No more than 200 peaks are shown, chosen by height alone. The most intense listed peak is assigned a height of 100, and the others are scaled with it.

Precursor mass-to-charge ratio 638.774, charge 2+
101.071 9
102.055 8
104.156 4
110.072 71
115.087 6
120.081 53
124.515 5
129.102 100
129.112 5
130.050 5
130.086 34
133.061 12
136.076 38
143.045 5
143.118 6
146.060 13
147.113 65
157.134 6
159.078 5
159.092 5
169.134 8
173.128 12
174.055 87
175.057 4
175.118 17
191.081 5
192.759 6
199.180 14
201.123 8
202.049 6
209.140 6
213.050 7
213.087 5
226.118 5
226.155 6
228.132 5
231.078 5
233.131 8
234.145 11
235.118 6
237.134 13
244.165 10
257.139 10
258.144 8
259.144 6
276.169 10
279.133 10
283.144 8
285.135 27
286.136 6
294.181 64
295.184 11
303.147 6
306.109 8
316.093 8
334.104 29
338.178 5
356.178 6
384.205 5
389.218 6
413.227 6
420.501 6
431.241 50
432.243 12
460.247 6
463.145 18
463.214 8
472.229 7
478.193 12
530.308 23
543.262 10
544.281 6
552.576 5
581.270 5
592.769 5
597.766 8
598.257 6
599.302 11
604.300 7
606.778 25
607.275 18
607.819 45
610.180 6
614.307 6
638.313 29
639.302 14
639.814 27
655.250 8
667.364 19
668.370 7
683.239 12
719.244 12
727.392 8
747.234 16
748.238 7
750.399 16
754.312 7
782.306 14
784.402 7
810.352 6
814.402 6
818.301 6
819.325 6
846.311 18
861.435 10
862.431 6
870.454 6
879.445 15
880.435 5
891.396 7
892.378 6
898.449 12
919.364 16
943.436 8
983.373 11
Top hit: DW[Dioxidation]EM[Oxidation]HVHFK (strong, 90%)
Modifications: dioxidation on W2 and oxidation on M4
Molecular formula: C57H77N15O17S
Calculated monoisotopic mass: 1275.5343 Da
Cleavages seen: 7 of 8
Taxon: Homo sapiens
Observed mass: 1275.533 Da
Stretches of unproven order: D1-W2
Fragment annotation: y1-H2O at 129.102 | Imm-H at 110.072 | y1 at 147.113 | y2 at 294.181 | Imm-F at 120.081 | y3 at 431.241 | y1-NH3 at 130.086 | b2 at 334.104 | parent-CH4SO^2 at 606.778 | y4 at 530.308 | y5 at 667.364 | parent-CH4SO^2 isotope at 607.275 | b3 at 463.145 | b6 at 846.311 | b7-CH4SO at 919.364 | y6-CH4SO at 750.399 | b5 at 747.234 | y7-CH4SO at 879.445 | b6-CH4SO at 782.306 | y3 isotope at 432.243 | a5 at 719.244 | b5-CH4SO at 683.239 | b7 at 983.373 | y2 isotope at 295.184 | y2-H2O at 276.169 | y7-H2O^2 at 463.214 | y7 at 943.436 | b2-H2O at 316.093 | Imm-E at 102.055 | a2 at 306.109 | b5 isotope at 748.238 | y5 isotope at 668.370 | y7^2 at 472.229 | y3-H2O at 413.227 | y6 at 814.402 | b4 at 610.180 | internal VHF at 384.205 | Imm-W at 159.092

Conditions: The sample was sourced from Homo sapiens. The sample: strain: VCaP; material: prostate cancer cell line. The protease here was trypsin. Fragment spectra were generated by HCD and measured on Q Exactive Plus.